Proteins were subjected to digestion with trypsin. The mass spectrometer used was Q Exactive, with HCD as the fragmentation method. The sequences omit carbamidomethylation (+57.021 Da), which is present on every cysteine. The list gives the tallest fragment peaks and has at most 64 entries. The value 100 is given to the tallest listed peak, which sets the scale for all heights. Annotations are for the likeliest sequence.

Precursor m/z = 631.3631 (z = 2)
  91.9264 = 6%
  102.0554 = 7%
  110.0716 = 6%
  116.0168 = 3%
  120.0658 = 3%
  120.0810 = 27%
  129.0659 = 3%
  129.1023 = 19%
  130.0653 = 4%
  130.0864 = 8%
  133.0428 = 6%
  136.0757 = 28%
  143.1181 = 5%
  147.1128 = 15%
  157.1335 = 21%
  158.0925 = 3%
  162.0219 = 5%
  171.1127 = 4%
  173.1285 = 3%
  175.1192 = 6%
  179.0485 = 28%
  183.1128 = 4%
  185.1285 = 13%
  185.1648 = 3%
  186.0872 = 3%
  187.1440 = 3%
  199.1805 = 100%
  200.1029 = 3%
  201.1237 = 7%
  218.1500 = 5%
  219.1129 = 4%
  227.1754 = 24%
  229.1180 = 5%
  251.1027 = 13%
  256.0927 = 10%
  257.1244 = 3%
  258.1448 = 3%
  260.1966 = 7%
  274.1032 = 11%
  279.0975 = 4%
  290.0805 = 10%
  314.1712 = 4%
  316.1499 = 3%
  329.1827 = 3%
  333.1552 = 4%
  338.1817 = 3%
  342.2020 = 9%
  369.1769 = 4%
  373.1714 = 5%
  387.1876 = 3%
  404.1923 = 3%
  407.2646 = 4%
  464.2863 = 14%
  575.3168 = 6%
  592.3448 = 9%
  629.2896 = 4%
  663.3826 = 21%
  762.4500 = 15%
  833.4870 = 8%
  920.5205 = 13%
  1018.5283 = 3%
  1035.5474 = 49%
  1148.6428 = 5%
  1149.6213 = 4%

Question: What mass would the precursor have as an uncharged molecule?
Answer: The value is 1260.712 Da, the product of (m/z − 1.00728) and 2.

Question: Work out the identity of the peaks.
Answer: y1 at 147.11, y2 at 260.20, y3 at 407.26, y4 at 464.29, y5 at 592.34, y6 at 663.38, y7 at 762.45, y8 at 833.49, y9 at 920.52, y10 at 1035.55, b2 at 227.18, b3 at 342.20, y1-H2O at 129.10, y1-NH3 at 130.09, y5-NH3 at 575.32, y10-NH3 at 1018.53, a2 at 199.18, AV-CO internal at 143.12, QG-CO internal at 158.09, AV internal at 171.11, QG internal at 186.09, AQ internal at 200.10, ID-CO internal at 201.12, ID internal at 229.12, DSA-H2O internal at 256.09, AQG internal at 257.12, SAV internal at 258.14, DSA internal at 274.10, IDS internal at 316.15, SAVA internal at 329.18, QGF internal at 333.16, DSAV internal at 373.17, IDSA internal at 387.19, AQGF internal at 404.19, imm(F) at 120.08

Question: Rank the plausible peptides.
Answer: IIDSAVAQGFLK (very high)

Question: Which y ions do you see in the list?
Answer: y1, y2, y3, y4, y5, y6, y7, y8, y9 and y10.

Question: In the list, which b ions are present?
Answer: b2 and b3.